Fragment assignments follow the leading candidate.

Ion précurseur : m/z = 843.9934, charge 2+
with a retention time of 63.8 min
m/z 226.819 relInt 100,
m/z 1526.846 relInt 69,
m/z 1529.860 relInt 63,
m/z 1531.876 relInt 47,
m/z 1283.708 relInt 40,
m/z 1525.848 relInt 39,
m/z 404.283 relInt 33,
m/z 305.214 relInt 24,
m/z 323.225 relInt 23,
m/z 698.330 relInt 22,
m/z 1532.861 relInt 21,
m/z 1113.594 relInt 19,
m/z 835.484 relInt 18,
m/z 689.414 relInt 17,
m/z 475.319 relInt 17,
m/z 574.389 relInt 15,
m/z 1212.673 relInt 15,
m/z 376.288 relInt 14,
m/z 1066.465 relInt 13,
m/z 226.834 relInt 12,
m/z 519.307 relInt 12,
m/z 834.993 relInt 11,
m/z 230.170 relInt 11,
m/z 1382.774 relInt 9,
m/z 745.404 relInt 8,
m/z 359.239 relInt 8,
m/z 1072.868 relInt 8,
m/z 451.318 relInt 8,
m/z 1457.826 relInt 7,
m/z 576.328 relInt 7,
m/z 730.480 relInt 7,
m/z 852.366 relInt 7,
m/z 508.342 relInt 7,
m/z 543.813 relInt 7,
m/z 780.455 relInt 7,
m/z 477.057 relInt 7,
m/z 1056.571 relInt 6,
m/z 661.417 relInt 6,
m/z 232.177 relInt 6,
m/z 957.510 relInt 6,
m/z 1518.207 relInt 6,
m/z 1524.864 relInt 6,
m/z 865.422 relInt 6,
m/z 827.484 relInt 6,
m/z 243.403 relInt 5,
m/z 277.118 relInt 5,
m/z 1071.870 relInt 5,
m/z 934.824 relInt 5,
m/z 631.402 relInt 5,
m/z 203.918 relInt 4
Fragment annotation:
| m/z | ion |
|---|---|
| 305.214 | cleaved tag |
| 359.239 | y3 |
| 376.288 | a1 |
| 404.283 | b1 |
| 475.319 | b2 |
| 574.389 | b3 |
| 631.402 | b4 |
| 730.480 | b5 |
| 827.484 | b6-NH3 |
| 834.993 | precursor-H2O++ |
| 835.484 | precursor-NH3++ |
| 957.510 | y8 |
| 1056.571 | y9 |
| 1113.594 | y10 |
| 1212.673 | y11 |
| 1283.708 | y12 |
Top candidate: [TMTpro]-VAVGVNNQLELAR
P(correct): 99%
Modified residues: a TMTpro tag on the N-terminus | Elemental formula: C67[13C]7H128N20[15N]2O22 | Calculated mass: 1685.9749 Da | Error: -1.6 ppm | Share of listed intensity explained: 30% | Bonds covered: 6 of 12 | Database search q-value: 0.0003 | Measured neutral mass: 1685.972 Da

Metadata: Organism of origin: Bdellovibrio bacteriovorus HD100. The sample: strain: HD100 and K-12 MG1655; material: cell pellet; genotype: wild type; medium: Ca/HEPES buffer. Proteins were cut into peptides with trypsin. Instrument: Orbitrap Fusion Lumos.